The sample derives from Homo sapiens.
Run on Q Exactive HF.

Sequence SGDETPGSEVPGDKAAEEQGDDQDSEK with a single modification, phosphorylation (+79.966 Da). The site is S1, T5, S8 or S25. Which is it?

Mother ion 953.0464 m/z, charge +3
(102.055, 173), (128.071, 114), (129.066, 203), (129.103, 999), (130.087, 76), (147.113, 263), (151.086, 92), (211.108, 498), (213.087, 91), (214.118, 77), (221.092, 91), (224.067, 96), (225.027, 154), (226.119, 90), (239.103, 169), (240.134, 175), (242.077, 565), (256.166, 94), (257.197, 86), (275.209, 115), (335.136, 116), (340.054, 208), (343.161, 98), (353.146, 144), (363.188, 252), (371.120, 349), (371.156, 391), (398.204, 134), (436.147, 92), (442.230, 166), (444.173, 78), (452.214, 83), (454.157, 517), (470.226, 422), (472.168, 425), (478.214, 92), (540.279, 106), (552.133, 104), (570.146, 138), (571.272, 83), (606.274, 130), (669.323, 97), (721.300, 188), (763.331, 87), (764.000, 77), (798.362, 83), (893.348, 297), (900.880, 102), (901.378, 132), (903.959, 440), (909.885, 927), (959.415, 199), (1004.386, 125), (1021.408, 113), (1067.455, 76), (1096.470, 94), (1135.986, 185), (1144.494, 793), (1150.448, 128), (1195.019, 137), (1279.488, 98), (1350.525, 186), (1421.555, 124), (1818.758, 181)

S[Phospho]GDETPGSEVPGDKAAEEQGDDQDSEK, with S1 as the site. Ion evidence (b2 at 225.027, b3 at 340.054 and y23²⁺ at 1195.019) fits S1, not T5. The observation of b2 at 225.027, b3 at 340.054 and y22²⁺ at 1144.494 is consistent with S1 and inconsistent with S8. When tested against y8 at 893.348, y17²⁺ at 909.885 and y22²⁺ at 1144.494, the placement at S1 holds and the placement at S25 does not.

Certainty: secure
Peak labels: 102.055 is immonium E | 129.103 is y1-H2O | 130.087 is y1-NH3 | 147.113 is y1 | 225.027 is b2 | 242.077 is b3-H3PO4 | 340.054 is b3 | 343.161 is internal-TPGS | 363.188 is y3 | 371.120 is b4-H3PO4 | 371.156 is internal-PGSE | 398.204 is internal-PGDK | 444.173 is internal-EEQG | 470.226 is internal-PGSEV | 472.168 is b5-H3PO4 | 478.214 is y4 | 540.279 is internal-PGDKAA | 552.133 is b5-H2O | 570.146 is b5 | 606.274 is y5 | 721.300 is y6 | 893.348 is y8 | 900.880 is y17-H2O²⁺ | 901.378 is y17-NH3²⁺ | 909.885 is y17²⁺ | 959.415 is y18²⁺ | 1004.386 is y9-NH3 | 1021.408 is y9 | 1067.455 is y20²⁺ | 1135.986 is y22-NH3²⁺ | 1144.494 is y22²⁺ | 1150.448 is y10 | 1195.019 is y23²⁺ | 1279.488 is y11 | 1350.525 is y12 | 1421.555 is y13 | 1818.758 is y17